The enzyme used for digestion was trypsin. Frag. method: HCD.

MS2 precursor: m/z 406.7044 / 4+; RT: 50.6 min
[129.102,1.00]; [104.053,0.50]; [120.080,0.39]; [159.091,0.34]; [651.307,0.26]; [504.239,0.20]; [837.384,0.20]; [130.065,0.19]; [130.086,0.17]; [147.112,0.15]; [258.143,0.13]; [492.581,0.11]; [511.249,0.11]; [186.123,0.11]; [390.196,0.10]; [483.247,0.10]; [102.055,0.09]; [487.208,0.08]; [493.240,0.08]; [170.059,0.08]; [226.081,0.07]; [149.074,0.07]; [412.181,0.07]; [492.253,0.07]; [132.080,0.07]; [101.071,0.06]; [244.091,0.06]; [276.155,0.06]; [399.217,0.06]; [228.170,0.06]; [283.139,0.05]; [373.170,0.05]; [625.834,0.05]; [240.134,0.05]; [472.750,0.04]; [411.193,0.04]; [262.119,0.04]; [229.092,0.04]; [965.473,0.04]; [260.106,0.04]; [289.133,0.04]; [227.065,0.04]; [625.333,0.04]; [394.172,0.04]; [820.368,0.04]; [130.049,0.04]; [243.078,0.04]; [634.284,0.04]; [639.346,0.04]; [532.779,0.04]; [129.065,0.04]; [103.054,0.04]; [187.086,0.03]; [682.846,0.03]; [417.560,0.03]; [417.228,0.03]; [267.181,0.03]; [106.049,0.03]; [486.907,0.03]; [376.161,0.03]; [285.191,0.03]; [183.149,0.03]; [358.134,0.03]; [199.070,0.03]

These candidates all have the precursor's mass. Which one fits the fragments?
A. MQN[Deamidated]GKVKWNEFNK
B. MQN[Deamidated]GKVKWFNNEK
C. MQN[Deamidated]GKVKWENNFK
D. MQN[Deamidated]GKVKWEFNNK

Select B (MQN[Deamidated]GKVKWFNNEK). Matched ions (b and y): 11 for A, 14 for B, 11 for C and 11 for D.

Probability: 95%
Identified fragments:
- 101.071: imm Q
- 102.055: imm E
- 104.053: imm M
- 120.080: imm F
- 129.102: y1-H2O
- 130.086: y1-NH3
- 147.112: y1
- 159.091: imm W
- 186.123: GK internal
- 228.170: KV internal
- 229.092: NN internal
- 243.078: b2-NH3
- 244.091: QN[Deamidated] internal
- 258.143: y2-H2O
- 260.106: b2
- 262.119: FN internal
- 276.155: y2
- 285.191: GKV internal
- 358.134: NNE internal
- 373.170: y3-NH3
- 376.161: FNN internal
- 390.196: y3
- 417.228: y10+++
- 417.560: y10+++ 13C
- 483.247: y7++
- 487.208: y4-NH3
- 493.240: b12+++
- 504.239: y4
- 532.779: y8++
- 625.333: y10++
- 625.834: y10++ 13C
- 634.284: y5-NH3
- 651.307: y5
- 682.846: y11++
- 820.368: y6-NH3
- 837.384: y6
- 965.473: y7